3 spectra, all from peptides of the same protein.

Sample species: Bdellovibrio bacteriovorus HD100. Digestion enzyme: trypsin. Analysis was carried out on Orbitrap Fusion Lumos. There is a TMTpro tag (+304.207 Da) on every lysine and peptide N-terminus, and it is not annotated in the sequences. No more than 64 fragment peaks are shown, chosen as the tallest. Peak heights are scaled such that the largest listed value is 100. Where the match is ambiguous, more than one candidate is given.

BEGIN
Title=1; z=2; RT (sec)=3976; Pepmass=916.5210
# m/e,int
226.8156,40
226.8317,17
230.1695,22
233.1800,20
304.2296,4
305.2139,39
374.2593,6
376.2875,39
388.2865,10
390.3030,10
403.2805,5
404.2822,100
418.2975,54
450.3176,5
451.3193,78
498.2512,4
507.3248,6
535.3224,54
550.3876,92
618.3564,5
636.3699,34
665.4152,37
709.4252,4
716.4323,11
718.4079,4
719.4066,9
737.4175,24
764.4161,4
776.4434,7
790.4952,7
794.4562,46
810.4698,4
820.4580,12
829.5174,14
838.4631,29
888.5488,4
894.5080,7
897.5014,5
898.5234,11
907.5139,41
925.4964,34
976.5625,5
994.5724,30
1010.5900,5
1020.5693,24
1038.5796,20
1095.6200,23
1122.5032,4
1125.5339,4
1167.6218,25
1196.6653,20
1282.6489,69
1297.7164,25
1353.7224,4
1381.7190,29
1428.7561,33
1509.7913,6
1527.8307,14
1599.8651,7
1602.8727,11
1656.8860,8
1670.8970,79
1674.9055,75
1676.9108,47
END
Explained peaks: 451.3193 (y1); 550.3876 (y2); 665.4152 (y3); 794.4562 (y4); 994.5724 (y6); 1095.6200 (y7); 1196.6653 (y8); 1297.7164 (y9); 1428.7561 (y10); 404.2822 (b1); 535.3224 (b2); 636.3699 (b3); 737.4175 (b4); 838.4631 (b5); 925.4964 (b6); 1038.5796 (b7); 1167.6218 (b8); 1282.6489 (b9); 1381.7190 (b10); 776.4434 (y4-H2O); 976.5625 (y6-H2O); 618.3564 (b3-H2O); 719.4066 (b4-H2O); 820.4580 (b5-H2O); 1020.5693 (b7-H2O); 376.2875 (a1); 507.3248 (a2); 709.4252 (a4); 810.4698 (a5); 897.5014 (a6); 1010.5900 (a7); 1353.7224 (a10); 907.5139 (precursor-H2O 2+); 305.2139 (intact tag)
Peptide call: VMTTTSIEDVK
ID confidence: 99%

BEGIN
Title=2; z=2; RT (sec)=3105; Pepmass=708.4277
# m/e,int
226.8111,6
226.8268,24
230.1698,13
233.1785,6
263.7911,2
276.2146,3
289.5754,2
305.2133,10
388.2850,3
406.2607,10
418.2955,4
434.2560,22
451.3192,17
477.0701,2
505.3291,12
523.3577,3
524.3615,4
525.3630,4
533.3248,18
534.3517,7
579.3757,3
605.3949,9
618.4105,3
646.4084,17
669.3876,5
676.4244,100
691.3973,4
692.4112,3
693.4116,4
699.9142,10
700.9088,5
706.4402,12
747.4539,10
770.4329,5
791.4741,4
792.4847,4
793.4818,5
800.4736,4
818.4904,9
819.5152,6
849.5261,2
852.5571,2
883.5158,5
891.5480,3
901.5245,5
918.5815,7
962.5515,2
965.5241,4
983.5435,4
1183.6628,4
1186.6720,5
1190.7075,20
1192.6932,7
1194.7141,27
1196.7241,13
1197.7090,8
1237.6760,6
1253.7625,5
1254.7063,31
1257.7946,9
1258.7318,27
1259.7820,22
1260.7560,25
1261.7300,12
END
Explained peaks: 451.3192 (y1); 669.3876 (y3); 770.4329 (y4); 883.5158 (y5); 434.2560 (b1); 533.3248 (b2); 646.4084 (b3); 747.4539 (b4); 818.4904 (b5); 965.5241 (b6); 534.3517 (y2-CH4SO); 605.3949 (y3-CH4SO); 706.4402 (y4-CH4SO); 800.4736 (b5-H2O); 901.5245 (b6-CH4SO); 406.2607 (a1); 505.3291 (a2); 618.4105 (a3); 676.4244 (precursor-CH4SO 2+); 699.9142 (precursor-NH3 2+); 305.2133 (intact tag)
Peptide call: EVLTAM(ox)K
ID confidence: 98%

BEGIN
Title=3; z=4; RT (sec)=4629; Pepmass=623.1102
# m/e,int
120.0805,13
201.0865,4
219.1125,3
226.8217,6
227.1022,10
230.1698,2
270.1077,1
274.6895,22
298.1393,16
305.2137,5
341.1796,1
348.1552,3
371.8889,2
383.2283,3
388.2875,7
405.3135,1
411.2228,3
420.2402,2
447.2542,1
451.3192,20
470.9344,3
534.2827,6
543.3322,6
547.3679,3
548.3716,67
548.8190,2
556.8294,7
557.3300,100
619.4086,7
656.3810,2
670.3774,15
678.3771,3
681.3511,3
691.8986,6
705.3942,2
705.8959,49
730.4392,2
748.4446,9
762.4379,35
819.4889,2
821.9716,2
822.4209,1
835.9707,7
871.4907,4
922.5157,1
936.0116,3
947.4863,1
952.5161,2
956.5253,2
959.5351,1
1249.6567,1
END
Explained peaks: 451.3192 (y1); 548.3716 (y2); 274.6895 (y2 2+); 619.4086 (y3); 748.4446 (y4); 819.4889 (y5); 420.2402 (b1); 534.2827 (b2); 681.3511 (b3); 557.3300 (b4 2+); 670.3774 (b6 2+); 705.8959 (b7 2+); 762.4379 (b8 2+); 835.9707 (b9 2+); 871.4907 (b10 2+); 936.0116 (b11 2+); 730.4392 (y4-H2O); 548.8190 (b4-NH3 2+); 201.0865 (internal EA); 219.1125 (internal FA); 227.1022 (internal PE); 298.1393 (internal PEA); 348.1552 (internal FAE); 411.2228 (internal PEAI); 120.0805 (imm F); 305.2137 (intact tag)
Peptide call: DNFKPEAIFAEAPK
ID confidence: 99%

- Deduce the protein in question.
  Malonyl CoA-acyl carrier protein transacylase (fabD, Q6MLJ6).

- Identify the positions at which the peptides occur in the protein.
  DNFKPEAIFAEAPK (182-195), EVLTAMK (222-228), VMTTTSIEDVK (303-313).

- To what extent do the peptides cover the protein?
  Coverage: 32 of 324 residues, 10%.